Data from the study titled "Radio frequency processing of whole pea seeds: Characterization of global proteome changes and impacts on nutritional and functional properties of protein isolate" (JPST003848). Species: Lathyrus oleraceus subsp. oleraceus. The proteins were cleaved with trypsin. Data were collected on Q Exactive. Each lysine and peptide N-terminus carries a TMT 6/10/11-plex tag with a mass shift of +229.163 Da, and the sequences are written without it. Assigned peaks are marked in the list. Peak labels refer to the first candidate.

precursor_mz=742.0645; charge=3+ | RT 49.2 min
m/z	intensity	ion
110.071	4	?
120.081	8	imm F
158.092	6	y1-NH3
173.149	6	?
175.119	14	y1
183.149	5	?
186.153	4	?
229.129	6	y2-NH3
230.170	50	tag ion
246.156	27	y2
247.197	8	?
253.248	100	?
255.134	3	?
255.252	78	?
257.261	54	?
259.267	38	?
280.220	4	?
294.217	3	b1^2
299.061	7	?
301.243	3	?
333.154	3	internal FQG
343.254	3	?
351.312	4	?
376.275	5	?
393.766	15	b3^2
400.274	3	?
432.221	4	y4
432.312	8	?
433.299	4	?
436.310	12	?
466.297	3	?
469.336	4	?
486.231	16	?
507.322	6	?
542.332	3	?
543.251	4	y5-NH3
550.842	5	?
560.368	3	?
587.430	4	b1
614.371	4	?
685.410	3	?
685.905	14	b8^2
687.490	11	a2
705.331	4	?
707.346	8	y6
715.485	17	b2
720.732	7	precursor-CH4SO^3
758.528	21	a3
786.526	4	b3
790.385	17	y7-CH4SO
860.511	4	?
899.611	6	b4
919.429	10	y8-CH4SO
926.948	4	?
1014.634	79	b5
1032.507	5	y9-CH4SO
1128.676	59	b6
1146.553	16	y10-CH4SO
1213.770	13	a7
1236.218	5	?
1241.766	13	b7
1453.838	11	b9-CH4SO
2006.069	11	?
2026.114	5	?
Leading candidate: KQALDNLEM(ox)FQGEAR 99%
Chemical formula: C90[13C]8H160N24[15N]2O30S; Precursor mass error: -0.3 ppm; Bond coverage: 12 of 14; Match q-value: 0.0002